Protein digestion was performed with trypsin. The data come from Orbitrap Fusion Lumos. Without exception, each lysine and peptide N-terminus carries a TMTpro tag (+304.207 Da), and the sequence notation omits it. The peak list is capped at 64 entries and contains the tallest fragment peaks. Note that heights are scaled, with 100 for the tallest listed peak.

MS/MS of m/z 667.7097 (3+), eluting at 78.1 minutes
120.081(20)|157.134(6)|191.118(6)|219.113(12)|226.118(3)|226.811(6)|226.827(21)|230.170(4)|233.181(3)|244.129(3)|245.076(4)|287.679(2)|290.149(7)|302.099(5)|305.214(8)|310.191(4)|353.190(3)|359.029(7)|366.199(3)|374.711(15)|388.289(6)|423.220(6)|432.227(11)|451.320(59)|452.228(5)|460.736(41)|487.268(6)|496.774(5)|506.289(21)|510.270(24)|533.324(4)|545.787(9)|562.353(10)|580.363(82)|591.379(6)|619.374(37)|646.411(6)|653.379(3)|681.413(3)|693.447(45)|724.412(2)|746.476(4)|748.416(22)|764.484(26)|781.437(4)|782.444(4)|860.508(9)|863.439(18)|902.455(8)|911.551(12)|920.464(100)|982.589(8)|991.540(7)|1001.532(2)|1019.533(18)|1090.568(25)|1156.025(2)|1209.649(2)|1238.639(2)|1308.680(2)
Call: SNLEDGVAFAIEK (confidence 99%)
Molecular formula: C77[13C]14H147N17[15N]4O28 | Theoretical neutral mass: 2000.1076 Da | Precursor mass error: -0.1 ppm | Matched intensity: 71% | Bond coverage: 11 of 12 | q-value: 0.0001 | Precursor neutral mass: 2000.107 Da | Residues the ladder does not order: S1-N2
Peaks accounted for:
ion	m/z
b6	920.464
y2	580.363
y1	451.320
y3	693.447
b3	619.374
y4	764.484
b8	1090.568
b4	748.416
b2	506.289
immonium F	120.081
b5	863.439
b7	1019.533
internal AF	219.113
y5	911.551
y2-H2O	562.353
cleaved tag	305.214
y6	982.589
b6-H2O	902.455
internal AFA	290.149
a7	991.540
internal AF-CO	191.118
a3	591.379
internal EDG	302.099
internal ED	245.076
y4-H2O	746.476
b10	1308.680
Apparently also in the isolation window: EVIVDVMQGASDK, charge 3, m/z 667.04; its peaks: b2 533.324, b3 646.411, y3 653.379, y4 724.412, y5 781.437, b5 860.508